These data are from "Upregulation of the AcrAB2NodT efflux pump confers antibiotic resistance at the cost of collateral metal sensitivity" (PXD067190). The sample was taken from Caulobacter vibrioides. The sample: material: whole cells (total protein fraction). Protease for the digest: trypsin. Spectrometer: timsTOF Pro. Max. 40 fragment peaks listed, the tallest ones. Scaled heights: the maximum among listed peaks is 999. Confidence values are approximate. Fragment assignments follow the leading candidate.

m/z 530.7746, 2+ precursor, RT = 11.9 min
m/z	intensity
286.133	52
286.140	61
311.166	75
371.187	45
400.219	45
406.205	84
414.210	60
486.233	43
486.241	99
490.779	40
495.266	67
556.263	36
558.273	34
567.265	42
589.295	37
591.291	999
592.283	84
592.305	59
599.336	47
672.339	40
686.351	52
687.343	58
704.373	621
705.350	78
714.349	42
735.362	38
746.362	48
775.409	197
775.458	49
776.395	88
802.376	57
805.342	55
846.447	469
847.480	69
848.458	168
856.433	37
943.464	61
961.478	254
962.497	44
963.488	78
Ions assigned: b3 286.140; y5 591.291; y6-NH3 687.343; y6 704.373; y7 775.409
Best hit: LDGAIDSLEK (0.70) or anything else (0.30)